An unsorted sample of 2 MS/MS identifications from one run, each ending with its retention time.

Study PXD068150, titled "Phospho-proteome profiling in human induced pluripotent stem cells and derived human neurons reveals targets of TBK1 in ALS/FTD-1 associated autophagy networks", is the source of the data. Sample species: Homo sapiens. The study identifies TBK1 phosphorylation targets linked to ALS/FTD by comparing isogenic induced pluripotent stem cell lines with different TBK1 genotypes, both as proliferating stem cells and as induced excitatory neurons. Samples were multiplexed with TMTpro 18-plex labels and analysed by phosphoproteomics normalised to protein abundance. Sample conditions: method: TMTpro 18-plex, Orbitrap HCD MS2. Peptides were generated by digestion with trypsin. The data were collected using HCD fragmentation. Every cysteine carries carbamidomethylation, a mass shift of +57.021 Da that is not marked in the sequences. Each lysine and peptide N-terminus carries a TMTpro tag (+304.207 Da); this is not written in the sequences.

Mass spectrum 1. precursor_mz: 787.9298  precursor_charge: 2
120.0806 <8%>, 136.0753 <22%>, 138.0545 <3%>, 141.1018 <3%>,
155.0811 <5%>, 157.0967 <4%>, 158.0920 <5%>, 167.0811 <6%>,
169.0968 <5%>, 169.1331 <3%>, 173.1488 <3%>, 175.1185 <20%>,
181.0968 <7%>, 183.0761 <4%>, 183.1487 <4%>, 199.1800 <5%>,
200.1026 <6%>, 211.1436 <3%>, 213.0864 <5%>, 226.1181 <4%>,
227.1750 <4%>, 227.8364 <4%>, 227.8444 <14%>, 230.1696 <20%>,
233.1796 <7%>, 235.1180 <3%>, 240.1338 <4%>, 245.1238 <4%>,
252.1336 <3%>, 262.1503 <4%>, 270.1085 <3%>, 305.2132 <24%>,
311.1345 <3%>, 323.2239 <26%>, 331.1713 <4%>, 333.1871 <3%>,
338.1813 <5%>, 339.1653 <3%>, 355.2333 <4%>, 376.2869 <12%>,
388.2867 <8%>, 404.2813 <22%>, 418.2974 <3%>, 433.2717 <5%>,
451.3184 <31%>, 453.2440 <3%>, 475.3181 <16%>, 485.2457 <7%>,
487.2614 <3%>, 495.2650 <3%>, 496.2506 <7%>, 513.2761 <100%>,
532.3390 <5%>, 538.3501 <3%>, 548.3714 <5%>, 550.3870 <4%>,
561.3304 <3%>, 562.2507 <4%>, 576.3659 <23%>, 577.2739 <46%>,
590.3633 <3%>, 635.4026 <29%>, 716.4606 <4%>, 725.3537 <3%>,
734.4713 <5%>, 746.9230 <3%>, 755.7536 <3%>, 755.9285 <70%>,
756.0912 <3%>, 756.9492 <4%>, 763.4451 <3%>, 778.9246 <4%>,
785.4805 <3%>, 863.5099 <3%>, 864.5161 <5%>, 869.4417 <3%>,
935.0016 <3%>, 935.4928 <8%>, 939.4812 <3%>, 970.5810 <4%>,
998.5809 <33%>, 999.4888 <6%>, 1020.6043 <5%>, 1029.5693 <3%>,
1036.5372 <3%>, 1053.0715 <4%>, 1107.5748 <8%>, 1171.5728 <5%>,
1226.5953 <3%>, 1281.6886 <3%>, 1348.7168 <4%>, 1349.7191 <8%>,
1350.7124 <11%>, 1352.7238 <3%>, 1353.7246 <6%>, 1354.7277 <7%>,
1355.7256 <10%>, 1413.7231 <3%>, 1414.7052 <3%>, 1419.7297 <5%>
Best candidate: VATPLPDPM(+15.99)ASR - very high, 99%
Labelled peaks: 175.1185 [y1]; 262.1503 [y2]; 333.1871 [y3]; 577.2739 [y5]; 999.4888 [y9]; 1171.5728 [y11]; 404.2813 [b1]; 475.3181 [b2]; 576.3659 [b3]; 998.5809 [b7]; 158.0920 [y1-17]; 245.1238 [y2-17]; 513.2761 [y5-64]; 725.3537 [y7-64]; 935.4928 [y9-64]; 1036.5372 [y10-64]; 1107.5748 [y11-64]; 376.2869 [a1]; 548.3714 [a3]; 970.5810 [a7]; 755.9285 [precursor-64^2+]; 778.9246 [precursor-18^2+]; 305.2132 [tag ion]
Retention time: 128.5 min

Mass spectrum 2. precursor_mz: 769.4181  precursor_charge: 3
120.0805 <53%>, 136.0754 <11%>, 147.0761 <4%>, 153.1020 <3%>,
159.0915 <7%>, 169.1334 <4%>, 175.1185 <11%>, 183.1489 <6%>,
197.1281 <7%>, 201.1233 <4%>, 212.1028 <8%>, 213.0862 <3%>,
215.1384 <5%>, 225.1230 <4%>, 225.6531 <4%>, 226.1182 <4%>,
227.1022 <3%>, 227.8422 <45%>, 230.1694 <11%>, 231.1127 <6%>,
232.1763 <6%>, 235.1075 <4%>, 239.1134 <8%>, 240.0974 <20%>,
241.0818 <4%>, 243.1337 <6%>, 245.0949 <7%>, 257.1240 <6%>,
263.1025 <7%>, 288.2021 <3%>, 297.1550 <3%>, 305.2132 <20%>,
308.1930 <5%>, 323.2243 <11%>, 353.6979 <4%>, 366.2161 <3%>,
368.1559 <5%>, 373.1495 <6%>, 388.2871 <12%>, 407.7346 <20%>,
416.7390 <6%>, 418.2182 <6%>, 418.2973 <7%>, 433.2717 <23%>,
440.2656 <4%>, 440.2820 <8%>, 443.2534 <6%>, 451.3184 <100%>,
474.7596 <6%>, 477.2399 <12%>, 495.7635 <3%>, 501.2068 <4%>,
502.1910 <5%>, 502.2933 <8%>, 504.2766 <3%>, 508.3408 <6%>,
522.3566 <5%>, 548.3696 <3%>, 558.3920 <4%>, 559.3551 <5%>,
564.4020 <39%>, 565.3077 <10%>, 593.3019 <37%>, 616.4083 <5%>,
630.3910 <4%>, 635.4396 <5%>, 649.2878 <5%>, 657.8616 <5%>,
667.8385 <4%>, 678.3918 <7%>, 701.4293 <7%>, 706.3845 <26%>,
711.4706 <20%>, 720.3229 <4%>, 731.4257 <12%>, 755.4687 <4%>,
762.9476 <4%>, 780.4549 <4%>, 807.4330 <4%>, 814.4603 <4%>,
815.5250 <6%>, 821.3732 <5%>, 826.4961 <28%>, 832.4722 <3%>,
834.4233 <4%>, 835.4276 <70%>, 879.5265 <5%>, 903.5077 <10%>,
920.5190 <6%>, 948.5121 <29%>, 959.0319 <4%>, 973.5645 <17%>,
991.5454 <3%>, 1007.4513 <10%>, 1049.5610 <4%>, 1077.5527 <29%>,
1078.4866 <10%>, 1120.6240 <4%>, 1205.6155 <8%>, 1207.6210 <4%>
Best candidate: QCIELEQQFDFLK - very high, 99%
Labelled peaks: 451.3184 [y1]; 564.4020 [y2]; 711.4706 [y3]; 826.4961 [y4]; 973.5645 [y5]; 433.2717 [b1]; 593.3019 [b2]; 706.3845 [b3]; 835.4276 [b4]; 948.5121 [b5]; 1077.5527 [b6]; 1205.6155 [b7]; 565.3077 [a2]; 678.3918 [a3]; 807.4330 [a4]; 920.5190 [a5]; 1049.5610 [a6]; 215.1384 [internal-IE-28]; 225.1230 [internal-IE-18]; 235.1075 [internal-FD-28]; 243.1337 [internal-IE]; 257.1240 [internal-QQ]; 263.1025 [internal-FD]; 120.0805 [immonium F]; 305.2132 [tag ion]
Retention time: 192.5 min